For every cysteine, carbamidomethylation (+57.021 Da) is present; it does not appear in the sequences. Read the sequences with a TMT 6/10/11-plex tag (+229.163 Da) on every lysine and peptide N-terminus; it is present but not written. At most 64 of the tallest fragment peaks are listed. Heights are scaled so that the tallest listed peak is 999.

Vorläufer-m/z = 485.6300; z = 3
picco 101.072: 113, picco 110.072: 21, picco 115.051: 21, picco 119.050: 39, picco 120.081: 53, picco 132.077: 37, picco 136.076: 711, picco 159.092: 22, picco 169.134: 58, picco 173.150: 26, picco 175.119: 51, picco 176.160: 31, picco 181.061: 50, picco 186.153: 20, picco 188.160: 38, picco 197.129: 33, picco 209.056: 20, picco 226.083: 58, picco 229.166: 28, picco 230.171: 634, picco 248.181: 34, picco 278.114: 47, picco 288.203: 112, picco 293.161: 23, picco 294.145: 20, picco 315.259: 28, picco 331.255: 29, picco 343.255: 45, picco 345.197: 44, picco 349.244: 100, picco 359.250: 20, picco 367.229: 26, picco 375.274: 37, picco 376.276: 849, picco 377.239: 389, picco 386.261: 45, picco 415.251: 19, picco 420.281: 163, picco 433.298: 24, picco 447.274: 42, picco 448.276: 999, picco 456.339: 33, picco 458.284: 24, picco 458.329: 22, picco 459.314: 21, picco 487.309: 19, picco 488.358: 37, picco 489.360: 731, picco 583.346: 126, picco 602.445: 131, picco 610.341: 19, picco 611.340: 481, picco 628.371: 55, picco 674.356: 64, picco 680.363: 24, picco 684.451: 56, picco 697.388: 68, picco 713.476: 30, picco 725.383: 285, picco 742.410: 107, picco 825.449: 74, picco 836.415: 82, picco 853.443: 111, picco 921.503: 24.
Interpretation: FAYNQLIK
Probability correct: 90%
Next best: none close
Modifications: only the fixed ones; Chemical formula: C64[13C]8H113N13[15N]2O16; Intensity explained: 80%; Cleavages seen: 7 of 7; Measured neutral mass: 1453.868 Da
Peak annotations:
m/z 101.07: imm. Q
m/z 120.08: imm. F
m/z 136.08: imm. Y
m/z 230.17: intact tag
m/z 278.11: internal-YN
m/z 349.24: a1+
m/z 359.25: y1-NH3+
m/z 376.28: y1+
m/z 377.24: b1+
m/z 420.28: a2+
m/z 448.28: b2+
m/z 489.36: y2+
m/z 583.35: a3+
m/z 602.45: y3+
m/z 611.34: b3+
m/z 697.39: a4+
m/z 713.48: y4-NH3+
m/z 725.38: b4+
m/z 825.45: a5+
m/z 836.42: b5-NH3+
m/z 853.44: b5+

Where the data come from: Biological source: Mus musculus. Sample details: material: skeletal muscle. enzyme=trypsin. The mass spectrometer used for acquisition was Q Exactive HF.